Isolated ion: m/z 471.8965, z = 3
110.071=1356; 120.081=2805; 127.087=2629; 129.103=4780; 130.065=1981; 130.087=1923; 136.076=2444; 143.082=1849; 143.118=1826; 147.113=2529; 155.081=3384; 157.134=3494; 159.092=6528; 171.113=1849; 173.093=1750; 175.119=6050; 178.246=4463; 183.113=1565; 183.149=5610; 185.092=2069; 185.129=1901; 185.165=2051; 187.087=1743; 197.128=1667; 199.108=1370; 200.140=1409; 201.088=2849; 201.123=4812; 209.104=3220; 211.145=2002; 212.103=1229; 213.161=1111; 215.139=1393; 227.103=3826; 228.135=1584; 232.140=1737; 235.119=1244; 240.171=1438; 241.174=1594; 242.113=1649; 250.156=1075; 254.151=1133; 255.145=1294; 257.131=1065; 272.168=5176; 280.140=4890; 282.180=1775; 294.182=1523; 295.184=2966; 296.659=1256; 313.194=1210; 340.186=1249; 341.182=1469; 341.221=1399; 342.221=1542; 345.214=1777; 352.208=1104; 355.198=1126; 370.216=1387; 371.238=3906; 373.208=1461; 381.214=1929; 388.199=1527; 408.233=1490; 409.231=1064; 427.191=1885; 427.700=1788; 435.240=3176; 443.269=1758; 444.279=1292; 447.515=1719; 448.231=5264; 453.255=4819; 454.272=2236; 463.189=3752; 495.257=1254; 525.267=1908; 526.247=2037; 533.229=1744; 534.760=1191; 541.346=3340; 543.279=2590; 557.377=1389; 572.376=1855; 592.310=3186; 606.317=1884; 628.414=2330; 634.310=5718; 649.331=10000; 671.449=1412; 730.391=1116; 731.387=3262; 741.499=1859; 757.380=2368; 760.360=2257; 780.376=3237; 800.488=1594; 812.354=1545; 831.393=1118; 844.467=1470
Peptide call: AHAPAWMGPNFSK
Confidence: near certain
Chemical formula: C65H92N18O16S
Theoretical neutral mass: 1412.6659 Da
Explained intensity: 26%
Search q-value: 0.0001
Protein: Creatininase (Moth_2272, Q2RG80)
Residues: 195-207
Organism: Moorella thermoacetica
Measured neutral mass: 1412.668 Da
Residues whose order the peaks leave open: A1-H2, P4-A5, F11-S12
Labelled peaks: H immonium 110.071, F immonium 120.081, y1-H2O 129.103, y1-NH3 130.087, y1 147.113, W immonium 159.092, b2 209.104, b3 280.140, y5++ 296.659, y3 381.214, b5 448.231, y4 495.257, y5 592.310, a6 606.317, b6 634.310, y6 649.331, y7 780.376

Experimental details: Sample organism: Moorella thermoacetica ATCC 39073. The sample: strain: ATCC 39073. The protease used was trypsin. The fragmentation method was HCD, and the measurements were made on Orbitrap Fusion Lumos.